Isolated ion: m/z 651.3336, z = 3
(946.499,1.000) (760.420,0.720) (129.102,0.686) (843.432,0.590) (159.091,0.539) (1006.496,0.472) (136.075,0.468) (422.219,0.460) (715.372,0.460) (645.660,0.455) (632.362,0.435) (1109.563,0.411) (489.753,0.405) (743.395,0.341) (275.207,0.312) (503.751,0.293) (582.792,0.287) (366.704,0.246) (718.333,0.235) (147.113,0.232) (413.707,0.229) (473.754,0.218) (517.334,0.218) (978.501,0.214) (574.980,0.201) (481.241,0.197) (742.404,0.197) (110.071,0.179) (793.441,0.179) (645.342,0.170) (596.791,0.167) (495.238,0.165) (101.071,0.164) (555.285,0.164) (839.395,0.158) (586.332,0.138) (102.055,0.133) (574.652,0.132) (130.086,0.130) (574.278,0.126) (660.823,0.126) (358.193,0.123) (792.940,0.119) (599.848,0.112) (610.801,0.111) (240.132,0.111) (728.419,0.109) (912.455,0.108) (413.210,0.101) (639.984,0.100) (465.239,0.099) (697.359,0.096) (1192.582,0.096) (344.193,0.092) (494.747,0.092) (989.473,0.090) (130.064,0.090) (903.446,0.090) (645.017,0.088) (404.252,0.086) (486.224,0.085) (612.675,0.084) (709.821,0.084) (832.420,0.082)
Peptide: KRETAEQYWQDLEKK, 0.99
Modified residues: none
Elemental formula: C86H134N24O28
Error: -0.5 ppm
Bond coverage: 11 of 14
Order not fixed by the main ion series: R2-A5
Fragment ions: 101.071 Imm-Q; 102.055 Imm-E; 129.102 y1-H2O; 130.086 y1-NH3; 136.075 Imm-Y; 147.113 y1; 159.091 Imm-W; 275.207 y2; 358.193 b6 2+; 404.252 y3; 413.210 b7-H2O 2+; 413.707 b7-NH3 2+; 422.219 b7 2+; 465.239 y7-NH3 2+; 473.754 y7 2+; 494.747 b8-H2O 2+; 495.238 b8-NH3 2+; 503.751 b8 2+; 517.334 y4; 555.285 y8 2+; 586.332 b5; 596.791 b9 2+; 610.801 y9-NH3 2+; 632.362 y5; 645.660 p-NH3 3+; 660.823 b10 2+; 697.359 b6-H2O; 709.821 b11-NH3 2+; 715.372 b6; 718.333 b11 2+; 742.404 y6-H2O; 743.395 y6-NH3; 760.420 y6; 839.395 b13 2+; 843.432 b7; 903.446 b14 2+; 912.455 y14 2+; 946.499 y7; 978.501 a8; 989.473 b8-NH3; 1006.496 b8; 1109.563 y8; 1192.582 b9

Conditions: Biological source: Akkermansia muciniphila ATCC BAA-835. Experimental condition: strain: MucT (ATCC BAA-835); material: cells; medium: basal medium; treatment: vehicle control; time: 21 h. The digesting enzyme was trypsin. Fragment spectra were generated by HCD and measured on Orbitrap Exploris 480.